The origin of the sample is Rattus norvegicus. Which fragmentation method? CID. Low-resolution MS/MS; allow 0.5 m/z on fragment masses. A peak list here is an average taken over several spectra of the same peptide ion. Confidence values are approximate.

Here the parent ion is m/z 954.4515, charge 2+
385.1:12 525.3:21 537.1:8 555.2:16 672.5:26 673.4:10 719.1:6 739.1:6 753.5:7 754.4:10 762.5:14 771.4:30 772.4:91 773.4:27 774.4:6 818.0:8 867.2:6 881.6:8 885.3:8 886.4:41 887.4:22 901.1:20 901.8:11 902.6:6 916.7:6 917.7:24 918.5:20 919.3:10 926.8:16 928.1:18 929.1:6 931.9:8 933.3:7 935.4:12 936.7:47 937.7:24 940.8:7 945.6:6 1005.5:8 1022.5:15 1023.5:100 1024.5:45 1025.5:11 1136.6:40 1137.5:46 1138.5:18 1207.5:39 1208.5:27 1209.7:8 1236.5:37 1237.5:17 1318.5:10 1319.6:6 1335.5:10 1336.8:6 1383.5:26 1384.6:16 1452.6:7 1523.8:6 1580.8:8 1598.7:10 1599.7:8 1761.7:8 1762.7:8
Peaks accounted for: y4 525.3 | y5 +F 672.5 | y6 +V 771.4 | y7 +D 886.4 | y8 +H 1023.5 | y9 +I 1136.6 | y10 +A 1207.5 | y12++ +TQ 719.1 | y13 +S 1523.8 | y13++ 762.5 | b3 +C[+39.9949]LQ 385.1 | b7 772.4 | b8 +I 885.3 | b9 +H 1022.5 | b10 +D 1137.5 | b11 +V 1236.5 | b12 +F 1383.5 | b14 +SQ 1598.7 | b15 +Y 1761.7 | b15++ 881.6 | b5-H2O 555.2 | b13-H2O 1452.6 | b14-H2O 1580.8 | y6-NH3 or b7-H2O 754.4 | precursor-H2O++ 945.6 | y5 13C 673.4 | b7 13C 773.4 | y7 13C 887.4 | y8 13C 1024.5 | b10 13C 1138.5 | y10 13C 1208.5 | b11 13C 1237.5 | b12 13C 1384.6 | b14 13C 1599.7 | b15 13C 1762.7
Suggested sequence: C[+39.9949]LQSTQAIHDVFSQYK
Confidence in the match: 0.99
Alternatives: none
Modifications: cyclised carbamidomethylation on C1
Intensity explained: 71%
From protein: Actin-histidine N-methyltransferase (Setd3, G3V6U9)
Location: 196-211
Species: Rattus norvegicus
Order not fixed by the main ion series: C1-Q3, T5-Q6, S13-Q14